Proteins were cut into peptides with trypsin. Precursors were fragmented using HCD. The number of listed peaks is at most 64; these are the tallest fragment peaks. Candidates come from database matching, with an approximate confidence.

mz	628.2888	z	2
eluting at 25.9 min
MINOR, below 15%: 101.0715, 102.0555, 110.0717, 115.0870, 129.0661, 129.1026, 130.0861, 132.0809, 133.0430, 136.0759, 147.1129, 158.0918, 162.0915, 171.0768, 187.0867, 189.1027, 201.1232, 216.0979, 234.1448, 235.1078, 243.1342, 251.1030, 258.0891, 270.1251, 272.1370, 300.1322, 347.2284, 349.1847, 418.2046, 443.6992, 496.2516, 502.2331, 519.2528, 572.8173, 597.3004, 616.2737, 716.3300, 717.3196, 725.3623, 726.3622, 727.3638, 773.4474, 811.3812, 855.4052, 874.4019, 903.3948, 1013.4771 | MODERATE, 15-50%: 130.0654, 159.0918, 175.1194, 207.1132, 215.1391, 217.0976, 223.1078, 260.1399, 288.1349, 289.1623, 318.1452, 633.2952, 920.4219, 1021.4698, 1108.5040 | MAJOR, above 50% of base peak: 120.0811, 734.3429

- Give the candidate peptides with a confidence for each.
  FSTWTNTENR (confidence 0.99)

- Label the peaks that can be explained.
  102.06 -> imm(E); 120.08 -> imm(F); 158.09 -> y1-NH3+; 159.09 -> imm(W); 175.12 -> y1+; 207.11 -> a2+; 216.10 -> int. TN; 217.10 -> b2-H2O+; 235.11 -> b2+; 260.14 -> int. TW-CO; 270.13 -> int. TW-H2O; 272.14 -> y2-NH3+; 288.13 -> int. TW; 289.16 -> y2+; 318.15 -> b3-H2O+; 418.20 -> y3+; 519.25 -> y4+; 616.27 -> y5-NH3+; 633.30 -> y5+; 716.33 -> y6-H2O+; 717.32 -> y6-NH3+; 734.34 -> y6+; 903.39 -> y7-NH3+; 920.42 -> y7+; 1021.47 -> y8+; 1108.50 -> y9+

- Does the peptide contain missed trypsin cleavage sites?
  Missed sites: 0.

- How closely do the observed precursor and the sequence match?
  By calculation the m/z is 628.2887, which means an error of +0.1 ppm.

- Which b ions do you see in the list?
  b2.

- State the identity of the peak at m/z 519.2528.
  The ion at m/z 519.2528 is y4+, corresponding to the last 4 residues (TENR), charge 1+.